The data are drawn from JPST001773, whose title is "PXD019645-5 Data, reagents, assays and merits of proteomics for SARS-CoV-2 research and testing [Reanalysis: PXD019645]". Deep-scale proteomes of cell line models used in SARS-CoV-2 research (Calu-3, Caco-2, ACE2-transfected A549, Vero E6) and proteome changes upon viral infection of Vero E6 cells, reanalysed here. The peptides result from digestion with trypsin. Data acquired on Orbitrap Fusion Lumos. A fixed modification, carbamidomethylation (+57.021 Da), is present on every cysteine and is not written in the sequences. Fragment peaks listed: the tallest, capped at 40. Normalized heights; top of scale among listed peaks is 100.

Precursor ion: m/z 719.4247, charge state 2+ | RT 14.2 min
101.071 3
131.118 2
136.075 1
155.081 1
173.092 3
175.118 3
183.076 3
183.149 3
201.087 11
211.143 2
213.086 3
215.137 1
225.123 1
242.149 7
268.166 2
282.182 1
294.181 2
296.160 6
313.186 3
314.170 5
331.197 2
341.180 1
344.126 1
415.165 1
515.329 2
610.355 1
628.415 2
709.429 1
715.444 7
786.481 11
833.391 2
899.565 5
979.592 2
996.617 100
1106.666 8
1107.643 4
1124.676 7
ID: EALQPLASLQVLR (0.99)
Molecular formula: C64H112N18O19
Monoisotopic mass: 1436.8351 Da
Precursor error: -0.2 ppm
Intensity explained: 90%
Cleavages seen: 9 of 12
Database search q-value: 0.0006
Neutral mass: 1436.835 Da
Matched peaks:
m/z 175.118: y1
m/z 515.329: y4
m/z 628.415: y5
m/z 715.444: y6
m/z 786.481: y7
m/z 899.565: y8
m/z 996.617: y9
m/z 1124.676: y10
m/z 201.087: b2
m/z 314.170: b3
m/z 979.592: y9-17
m/z 1106.666: y10-18
m/z 1107.643: y10-17
m/z 183.076: b2-18
m/z 296.160: b3-18
m/z 173.092: a2
m/z 183.149: int. PL-28
m/z 211.143: int. PL
m/z 242.149: int. LQ
m/z 282.182: int. PLA
m/z 313.186: int. ALQ
m/z 610.355: int. PLASLQ
m/z 101.071: immonium Q